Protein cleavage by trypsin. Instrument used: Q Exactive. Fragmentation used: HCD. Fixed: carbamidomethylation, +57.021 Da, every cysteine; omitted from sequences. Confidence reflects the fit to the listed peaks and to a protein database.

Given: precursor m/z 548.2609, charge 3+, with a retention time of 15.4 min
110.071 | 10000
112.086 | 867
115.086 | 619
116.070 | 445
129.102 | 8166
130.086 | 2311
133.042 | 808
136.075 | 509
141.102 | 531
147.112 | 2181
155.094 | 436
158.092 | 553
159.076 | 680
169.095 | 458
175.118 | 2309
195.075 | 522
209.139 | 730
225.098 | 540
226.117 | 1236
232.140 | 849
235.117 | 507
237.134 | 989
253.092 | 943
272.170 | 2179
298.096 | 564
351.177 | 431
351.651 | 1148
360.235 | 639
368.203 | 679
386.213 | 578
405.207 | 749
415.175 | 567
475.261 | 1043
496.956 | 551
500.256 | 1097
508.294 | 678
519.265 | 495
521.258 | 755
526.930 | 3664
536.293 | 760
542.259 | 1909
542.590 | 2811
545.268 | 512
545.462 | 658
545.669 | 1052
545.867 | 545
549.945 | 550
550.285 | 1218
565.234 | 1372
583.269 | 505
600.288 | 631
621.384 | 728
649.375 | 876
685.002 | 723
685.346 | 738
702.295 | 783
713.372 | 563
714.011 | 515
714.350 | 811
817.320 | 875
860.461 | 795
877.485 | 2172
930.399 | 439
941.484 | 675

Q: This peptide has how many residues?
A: Length: 14 residues.

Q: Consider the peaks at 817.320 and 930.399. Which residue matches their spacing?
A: A difference of 113.079 is observed; it matches leucine or isoleucine (L/I), residue mass 113.084.

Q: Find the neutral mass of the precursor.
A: Neutral mass = 3 × (m/z − 1.00728) = 1641.761 Da.

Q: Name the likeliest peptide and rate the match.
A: QM(+15.99)RPAILDHCSGNK 0.99

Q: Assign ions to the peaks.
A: 110.071 -> H immonium; 112.086 -> R-NH3 immonium; 129.102 -> y1-H2O+; 130.086 -> y1-NH3+; 133.042 -> C(cam) immonium; 147.112 -> y1+; 351.651 -> y6++; 368.203 -> b3-CH4SO+; 405.207 -> y4+; 415.175 -> b3-NH3+; 526.930 -> precursor-CH4SO+++; 536.293 -> b5-CH4SO+; 542.259 -> precursor-H2O+++; 542.590 -> precursor-NH3+++; 565.234 -> y5+; 600.288 -> b5+; 649.375 -> b6-CH4SO+; 702.295 -> y6+; 713.372 -> b6+; 817.320 -> y7+; 877.485 -> b8-CH4SO+; 930.399 -> y8+; 941.484 -> b8+

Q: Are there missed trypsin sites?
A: None were missed.